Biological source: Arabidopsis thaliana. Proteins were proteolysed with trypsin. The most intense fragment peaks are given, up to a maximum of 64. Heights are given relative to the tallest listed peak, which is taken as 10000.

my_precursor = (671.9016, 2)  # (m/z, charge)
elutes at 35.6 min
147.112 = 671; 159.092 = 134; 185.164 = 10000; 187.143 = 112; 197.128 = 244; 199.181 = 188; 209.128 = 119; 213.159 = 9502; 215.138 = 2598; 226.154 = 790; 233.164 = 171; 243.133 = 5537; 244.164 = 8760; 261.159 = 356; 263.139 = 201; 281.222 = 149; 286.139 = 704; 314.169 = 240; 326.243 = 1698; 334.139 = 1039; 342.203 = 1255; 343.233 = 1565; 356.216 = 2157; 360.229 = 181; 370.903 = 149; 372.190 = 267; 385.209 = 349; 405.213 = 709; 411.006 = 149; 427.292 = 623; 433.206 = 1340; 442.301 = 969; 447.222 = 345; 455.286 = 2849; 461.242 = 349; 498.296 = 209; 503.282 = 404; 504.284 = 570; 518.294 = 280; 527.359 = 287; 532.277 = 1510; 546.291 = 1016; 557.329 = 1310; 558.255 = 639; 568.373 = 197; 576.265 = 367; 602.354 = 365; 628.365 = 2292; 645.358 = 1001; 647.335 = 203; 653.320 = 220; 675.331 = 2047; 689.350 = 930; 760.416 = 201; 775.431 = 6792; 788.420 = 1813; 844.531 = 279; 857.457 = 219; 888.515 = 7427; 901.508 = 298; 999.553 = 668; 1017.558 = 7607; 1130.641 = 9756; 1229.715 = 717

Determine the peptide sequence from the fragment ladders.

For the precursor at m/z 671.9016 in charge state 2+, the neutral mass is 1341.789 Da.

y series, C-terminal end first, starting from the mass of water plus a proton (19.018):
y1 147.112: +128.094 = K
y2 244.164: +97.052 = P
y3 343.233: +99.069 = V
y4 442.301: +99.068 = V
y5 557.329: +115.028 = D
y6 628.365: +71.036 = A
y7 775.431: +147.066 = F
y8 888.515: +113.084 = L/I
y9 1017.558: +129.043 = E
y10 1130.641: +113.083 = L/I
y11 1229.715: +99.074 = V
Gap between the last y ion and the whole peptide (MH+): 113.08 = L/I

Here is the b series, read from the N-terminus and starting from a proton (1.007):
b2 213.159: +212.152 = a gap consistent with L/I + V
b3 326.243: +113.084 = L/I
b4 455.286: +129.043 = E
b5 568.373: +113.087 = L/I
b? 901.508: +333.135 = a gap consistent with F + W

Match: IVIELFADVVPK, calculated mass 1341.791 Da. Telling L from I takes more than these masses.

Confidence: 99%
Fragment annotation: 147.112 = y1, 185.164 = a2, 197.128 = internal VP, 213.159 = b2, 215.138 = internal IE-CO, 226.154 = y2-H2O, 233.164 = internal LF-CO, 243.133 = internal IE, 244.164 = y2, 261.159 = internal LF, 286.139 = internal ADV, 314.169 = internal DVV, 326.243 = b3, 334.139 = internal FAD, 342.203 = internal VIE, 343.233 = y3, 356.216 = internal IEL, 385.209 = internal ADVV, 427.292 = a4, 433.206 = internal FADV, 442.301 = y4, 447.222 = internal LFAD, 455.286 = b4, 503.282 = internal IELF, 557.329 = y5, 568.373 = b5, 628.365 = y6, 775.431 = y7, 888.515 = y8, 901.508 = b8, 999.553 = y9-H2O, 1017.558 = y9, 1130.641 = y10, 1229.715 = y11